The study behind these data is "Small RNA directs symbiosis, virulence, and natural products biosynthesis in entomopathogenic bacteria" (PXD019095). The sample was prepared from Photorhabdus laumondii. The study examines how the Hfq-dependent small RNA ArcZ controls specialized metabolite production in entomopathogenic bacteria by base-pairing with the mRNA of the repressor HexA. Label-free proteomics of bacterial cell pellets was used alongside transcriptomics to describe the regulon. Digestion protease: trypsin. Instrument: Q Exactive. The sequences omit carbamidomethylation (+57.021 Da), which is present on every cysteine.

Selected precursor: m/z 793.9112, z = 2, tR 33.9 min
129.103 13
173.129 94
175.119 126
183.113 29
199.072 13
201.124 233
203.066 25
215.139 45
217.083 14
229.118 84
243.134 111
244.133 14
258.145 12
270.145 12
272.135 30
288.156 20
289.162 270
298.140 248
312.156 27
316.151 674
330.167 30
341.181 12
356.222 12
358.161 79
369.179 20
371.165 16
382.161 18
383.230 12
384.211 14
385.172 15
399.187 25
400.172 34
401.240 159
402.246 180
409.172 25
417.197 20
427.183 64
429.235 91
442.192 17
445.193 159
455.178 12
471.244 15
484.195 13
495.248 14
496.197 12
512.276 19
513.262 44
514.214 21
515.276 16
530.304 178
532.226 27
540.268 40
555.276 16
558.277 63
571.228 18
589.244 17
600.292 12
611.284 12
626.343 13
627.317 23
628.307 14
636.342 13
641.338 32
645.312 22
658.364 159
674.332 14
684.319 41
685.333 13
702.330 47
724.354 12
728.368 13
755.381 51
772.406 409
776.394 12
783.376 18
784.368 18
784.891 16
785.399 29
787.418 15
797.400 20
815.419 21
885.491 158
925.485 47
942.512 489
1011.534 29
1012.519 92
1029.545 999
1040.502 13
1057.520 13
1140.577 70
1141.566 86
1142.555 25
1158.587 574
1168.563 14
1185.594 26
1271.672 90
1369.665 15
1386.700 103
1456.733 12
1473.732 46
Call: LSDLESGLNQQINR [confident, 99%]
Calculated monoisotopic mass: 1585.8060 Da
Explained intensity: 90%
Cleavages seen: 13 of 13
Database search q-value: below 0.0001
Organism: Photorhabdus laumondii
Marked peaks: 173.129: a2, 175.119: y1, 183.113: b2-H2O, 199.072: int. ES-H2O, 201.124: b2, 203.066: int. SD, 215.139: int. LE-CO, 217.083: int. ES, 229.118: int. DL, 243.134: int. LE, 244.133: int. LE isotope, 258.145: int. SGL, 272.135: y2-NH3, 288.156: a3, 289.162: y2, 298.140: b3-H2O, 312.156: int. LES-H2O, 316.151: b3, 330.167: int. LES, 358.161: int. DLE, 371.165: int. NQQ, 401.240: a4, 402.246: y3, 429.235: b4, 445.193: int. SDLE, 515.276: y9²⁺, 530.304: y4, 540.268: b5-H2O, 558.277: b5, 636.342: y11²⁺, 641.338: y5-NH3, 645.312: b6, 658.364: y5, 674.332: a7, 684.319: b7-H2O, 685.333: y12-NH3²⁺, 702.330: b7, 728.368: y13-H2O²⁺, 755.381: y6-NH3, 772.406: y6, 785.399: precursor-NH3²⁺, 787.418: a8, 797.400: b8-H2O, 815.419: b8, 885.491: y7, 925.485: y8-NH3, 942.512: y8, 1011.534: y9-H2O, 1012.519: y9-NH3, 1029.545: y9, 1057.520: b10, 1140.577: y10-H2O, 1141.566: y10-NH3, 1142.555: y10-NH3 isotope, 1158.587: y10, 1271.672: y11, 1369.665: y12-NH3, 1386.700: y12, 1473.732: y13